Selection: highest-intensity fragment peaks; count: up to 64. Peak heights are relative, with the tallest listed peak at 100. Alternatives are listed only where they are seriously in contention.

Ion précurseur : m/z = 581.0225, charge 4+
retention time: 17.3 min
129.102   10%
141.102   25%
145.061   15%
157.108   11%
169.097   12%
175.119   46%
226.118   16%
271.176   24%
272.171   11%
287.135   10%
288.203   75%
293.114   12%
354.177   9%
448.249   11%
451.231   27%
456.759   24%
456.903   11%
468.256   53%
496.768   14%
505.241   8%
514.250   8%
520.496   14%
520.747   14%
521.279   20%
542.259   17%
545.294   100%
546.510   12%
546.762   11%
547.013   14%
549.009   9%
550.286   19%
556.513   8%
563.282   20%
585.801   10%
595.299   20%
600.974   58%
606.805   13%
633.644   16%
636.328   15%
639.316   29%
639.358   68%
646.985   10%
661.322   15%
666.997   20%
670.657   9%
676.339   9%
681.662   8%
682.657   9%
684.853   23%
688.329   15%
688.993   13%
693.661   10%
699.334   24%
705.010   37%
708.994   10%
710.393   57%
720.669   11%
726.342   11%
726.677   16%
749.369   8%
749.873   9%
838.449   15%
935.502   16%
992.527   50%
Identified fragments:
* 175.119 = y1 +R
* 272.171 = y2 +P
* 456.759 = y7²⁺
* 521.279 = y8²⁺ +E
* 585.801 = y9²⁺ +E
* 636.328 = y10²⁺ +T
* 684.853 = y11²⁺ +P
* 456.903 = y11³⁺
* 749.369 = y12²⁺ +E
* 600.974 = y14³⁺ +FR
* 639.316 = y15³⁺ +D
* 688.329 = y16³⁺ +M[Oxidation]
* 726.342 = y17³⁺ +N
* 145.061 = b2 +GS
* 157.108 = y1-H2O
* 448.249 = y7-NH3²⁺
* 676.339 = y11-NH3²⁺
* 726.677 = y17³⁺ isotope
* 749.873 = y12²⁺ isotope
Leading candidate: GSNM[Oxidation]DFREPTEEERAQRPR (confident)
Modifications: oxidation on M4; Elemental formula: C93H149N33O35S; Calculated monoisotopic mass: 2320.0615 Da; Error: -0.2 ppm; Intensity explained: 27%; Bond coverage: 12 of 18; Protein: Eukaryotic translation initiation factor 4H (EIF4H, Q15056); Protein positions: 192-210; Species: Homo sapiens

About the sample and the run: Sample organism: Homo sapiens. Sample details: clinical group: histologically normal; time: fetal; material: ovary; extract: basic reversed-phase peptide fractionation; method: basic reversed-phase fractionation, LTQ Orbitrap Elite; fraction: 24. Peptides were produced with trypsin as the protease. Peptides were fragmented with HCD.